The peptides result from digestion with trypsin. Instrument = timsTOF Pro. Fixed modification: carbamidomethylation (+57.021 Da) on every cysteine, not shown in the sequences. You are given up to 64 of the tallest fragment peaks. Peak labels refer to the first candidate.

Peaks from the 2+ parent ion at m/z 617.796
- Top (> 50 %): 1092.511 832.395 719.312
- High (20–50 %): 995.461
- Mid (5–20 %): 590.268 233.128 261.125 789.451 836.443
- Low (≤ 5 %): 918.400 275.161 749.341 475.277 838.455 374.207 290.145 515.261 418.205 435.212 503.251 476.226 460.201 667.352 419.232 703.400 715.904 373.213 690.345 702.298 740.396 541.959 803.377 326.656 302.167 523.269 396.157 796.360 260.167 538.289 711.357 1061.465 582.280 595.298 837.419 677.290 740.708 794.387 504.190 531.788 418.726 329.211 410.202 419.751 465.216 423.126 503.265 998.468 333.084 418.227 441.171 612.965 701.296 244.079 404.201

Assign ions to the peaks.
290.145 (y_2 +DR); 476.226 (y_3 +W); 590.268 (y_4 +N); 719.312 (y_5 +E); 832.395 (y_6 +I); 995.461 (y_7 +Y); 1092.511 (y_8 +P); 582.280 (y_9^2 +A); 701.296 (y_5-18); 233.128 (PY-28 internal); 261.125 (PY internal); 374.207 (PYI internal); 503.251 (PYIE internal); 803.377 (PYIENW internal)

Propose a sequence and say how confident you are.
AAPYIENWDR (0.99)

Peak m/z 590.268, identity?
The identity of the m/z 590.268 peak is y_4: the last 4 residues (NWDR), charge 1+.